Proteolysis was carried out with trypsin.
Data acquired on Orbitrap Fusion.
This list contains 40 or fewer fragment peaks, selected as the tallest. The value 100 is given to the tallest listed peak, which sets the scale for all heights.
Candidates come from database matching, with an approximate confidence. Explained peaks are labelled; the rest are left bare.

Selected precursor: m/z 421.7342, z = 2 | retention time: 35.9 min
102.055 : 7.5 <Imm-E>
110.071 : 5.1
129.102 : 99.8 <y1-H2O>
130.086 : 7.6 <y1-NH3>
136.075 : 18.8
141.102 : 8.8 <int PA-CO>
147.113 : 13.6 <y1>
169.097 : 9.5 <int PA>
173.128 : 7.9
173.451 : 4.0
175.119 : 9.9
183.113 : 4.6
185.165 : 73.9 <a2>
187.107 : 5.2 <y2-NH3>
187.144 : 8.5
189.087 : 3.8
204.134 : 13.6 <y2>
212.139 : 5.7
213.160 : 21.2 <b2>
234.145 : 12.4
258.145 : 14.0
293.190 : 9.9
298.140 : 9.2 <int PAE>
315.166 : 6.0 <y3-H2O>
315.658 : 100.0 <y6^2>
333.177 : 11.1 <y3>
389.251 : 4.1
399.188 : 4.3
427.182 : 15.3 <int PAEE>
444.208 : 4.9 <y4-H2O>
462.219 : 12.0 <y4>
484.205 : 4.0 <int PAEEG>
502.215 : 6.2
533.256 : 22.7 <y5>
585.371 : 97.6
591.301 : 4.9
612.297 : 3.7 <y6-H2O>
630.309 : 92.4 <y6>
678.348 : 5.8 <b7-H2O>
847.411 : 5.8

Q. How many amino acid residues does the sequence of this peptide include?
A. The peptide has 8 residues.

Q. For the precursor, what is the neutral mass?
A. 841.454 Da; that is (m/z − 1.00728) times 2.

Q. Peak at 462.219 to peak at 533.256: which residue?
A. The gap is 71.037, which matches alanine (A), residue mass 71.037.

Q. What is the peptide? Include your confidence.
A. VLPAEEGK (very strong)

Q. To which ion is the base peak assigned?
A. The identity of the m/z 315.658 peak is y6^2: the last 6 residues (PAEEGK), charge 2+.

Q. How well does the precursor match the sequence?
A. The error is -0.8 ppm, given a calculated m/z of 421.7345.

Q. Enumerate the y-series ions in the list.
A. y1, y2, y3, y4, y5 and y6.